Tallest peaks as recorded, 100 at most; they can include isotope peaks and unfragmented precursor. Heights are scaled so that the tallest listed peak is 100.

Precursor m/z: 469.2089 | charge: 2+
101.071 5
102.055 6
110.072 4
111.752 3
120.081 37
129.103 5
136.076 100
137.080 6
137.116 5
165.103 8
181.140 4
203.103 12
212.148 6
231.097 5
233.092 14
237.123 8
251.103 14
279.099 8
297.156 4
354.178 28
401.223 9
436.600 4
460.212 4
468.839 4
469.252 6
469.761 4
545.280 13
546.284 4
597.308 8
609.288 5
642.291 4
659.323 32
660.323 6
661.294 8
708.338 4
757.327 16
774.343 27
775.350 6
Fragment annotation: immonium Y (136.076); immonium Y 13C (137.080); y1 (181.140); a2 (251.103); b2 (279.099); y3 (401.223); y5 (545.280); y5 13C (546.284); y6-NH3 (642.291); y6 (659.323); y6 13C (660.323); y7-NH3 (757.327); y7 (774.343); y7 13C (775.350)
First choice: YDNGSGYR(+6.02), probability 99%
Modified residues: a heavy SILAC label on R8 | Molecular formula: C33[13C]6H54N12O15 | Calculated monoisotopic mass: 936.4033 Da | Precursor mass error: -0.0 ppm | Cleavages seen: 5 of 7 | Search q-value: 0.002 | Source protein: ATP-dependent RNA helicase A (DHX9, Q08211) | Protein positions: 1167-1174 | Precursor neutral mass: 936.403 Da | Residues the ladder does not order: G4-S5, G6-Y7

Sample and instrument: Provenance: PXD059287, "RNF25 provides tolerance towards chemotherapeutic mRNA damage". Material from Homo sapiens was analysed. The study asks how cells tolerate RNA damage caused by the chemotherapeutic nucleoside analogue azacytidine, and identifies RNF25 as a resistance factor and GCN1/GCN2 as mediators of the integrated stress response. Triple-SILAC-labelled HAP1 cells of different genotypes (control AAVS, RNF25, GCN1 or GCN2 knockout) were treated with cytidine or azacytidine for 4 hours. Labels were pooled, and ubiquitylome (diGly) and phosphoproteome enrichments were analysed. Conditions of this sample: strain: HAP1; material: cells; dose: 5 µM; time: 4 hours; extract: diGly (ubiquitin remnant) peptide enrichment. The proteins were cleaved with trypsin. Setup: Q Exactive Plus, HCD.